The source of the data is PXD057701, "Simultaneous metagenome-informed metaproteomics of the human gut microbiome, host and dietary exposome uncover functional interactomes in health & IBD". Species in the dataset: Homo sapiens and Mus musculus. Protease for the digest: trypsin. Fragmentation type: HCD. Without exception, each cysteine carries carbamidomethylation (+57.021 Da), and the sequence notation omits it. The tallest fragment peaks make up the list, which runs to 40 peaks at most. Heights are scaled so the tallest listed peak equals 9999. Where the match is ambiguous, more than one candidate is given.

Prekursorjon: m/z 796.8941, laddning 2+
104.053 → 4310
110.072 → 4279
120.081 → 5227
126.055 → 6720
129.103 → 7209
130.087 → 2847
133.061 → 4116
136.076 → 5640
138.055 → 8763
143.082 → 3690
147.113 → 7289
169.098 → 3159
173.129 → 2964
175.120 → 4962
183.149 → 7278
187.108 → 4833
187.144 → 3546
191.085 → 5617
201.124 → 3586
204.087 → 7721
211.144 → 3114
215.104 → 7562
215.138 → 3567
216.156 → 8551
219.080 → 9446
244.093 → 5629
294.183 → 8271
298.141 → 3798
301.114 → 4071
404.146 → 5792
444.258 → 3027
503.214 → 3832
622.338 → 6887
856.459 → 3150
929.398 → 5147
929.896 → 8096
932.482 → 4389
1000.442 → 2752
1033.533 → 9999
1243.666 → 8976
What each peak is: 175.12 is y1 +R, 932.48 is y8, 1033.53 is y9 +T, 1243.67 is y11 +PI, 622.34 is y11++, 219.08 is b2 +SM, 191.09 is a2, 104.05 is M immonium
Candidate sequences:
1. SMMPITNQDSISLR - 90%
Modifications: none
Formula: C65H113N19O23S2
Theoretical neutral mass: 1591.7698 Da
Matched intensity: 25%
Cleavages seen: 5 of 13
Protein: Epidermal growth factor receptor kinase substrate 8-like protein 3 (Eps8l3, Q91WL0)
Location: 408-421
Stretches of unproven order: S1-M2, P4-I5, N7-L13